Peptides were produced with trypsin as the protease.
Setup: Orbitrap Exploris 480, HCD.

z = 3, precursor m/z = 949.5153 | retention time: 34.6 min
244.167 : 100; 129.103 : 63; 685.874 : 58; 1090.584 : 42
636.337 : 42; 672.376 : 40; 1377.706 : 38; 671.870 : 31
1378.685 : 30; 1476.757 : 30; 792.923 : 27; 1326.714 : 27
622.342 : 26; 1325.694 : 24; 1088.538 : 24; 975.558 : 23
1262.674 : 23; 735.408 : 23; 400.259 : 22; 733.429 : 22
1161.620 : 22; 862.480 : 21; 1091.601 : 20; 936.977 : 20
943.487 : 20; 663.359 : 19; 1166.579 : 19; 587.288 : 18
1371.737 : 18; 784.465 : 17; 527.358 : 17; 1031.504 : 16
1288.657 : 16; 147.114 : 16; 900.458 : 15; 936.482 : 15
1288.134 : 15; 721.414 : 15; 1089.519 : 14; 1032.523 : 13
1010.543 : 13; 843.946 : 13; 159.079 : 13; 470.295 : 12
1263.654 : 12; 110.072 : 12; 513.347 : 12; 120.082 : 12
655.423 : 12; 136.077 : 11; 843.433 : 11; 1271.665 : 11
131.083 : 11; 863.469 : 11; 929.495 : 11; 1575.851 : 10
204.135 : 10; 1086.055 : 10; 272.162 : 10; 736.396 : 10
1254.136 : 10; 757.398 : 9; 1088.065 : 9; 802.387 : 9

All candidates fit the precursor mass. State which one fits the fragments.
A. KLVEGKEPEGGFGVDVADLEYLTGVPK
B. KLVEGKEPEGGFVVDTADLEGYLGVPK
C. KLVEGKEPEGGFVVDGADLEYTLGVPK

KLVEGKEPEGGFVVDTADLEGYLGVPK, candidate B.

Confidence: highly likely
Identified fragments:
m/z 120.082: imm(F)
m/z 129.103: y1-18
m/z 136.077: imm(Y)
m/z 147.114: y1
m/z 244.167: y2
m/z 400.259: y4
m/z 470.295: b4
m/z 513.347: y5
m/z 587.288: internal PEGGFV
m/z 636.337: b12^2
m/z 655.423: b6
m/z 685.874: b13^2
m/z 733.429: y7
m/z 735.408: b14^2
m/z 784.465: b7
m/z 792.923: b15^2
m/z 843.433: b16^2
m/z 862.480: y8
m/z 936.482: b18^2
m/z 936.977: b18^2 isotope
m/z 943.487: p-18^3
m/z 975.558: y9
m/z 1010.543: b9
m/z 1086.055: b21^2
m/z 1090.584: y10
m/z 1161.620: y11
m/z 1262.674: y12
m/z 1271.665: b12
m/z 1377.706: y13
m/z 1476.757: y14
m/z 1575.851: y15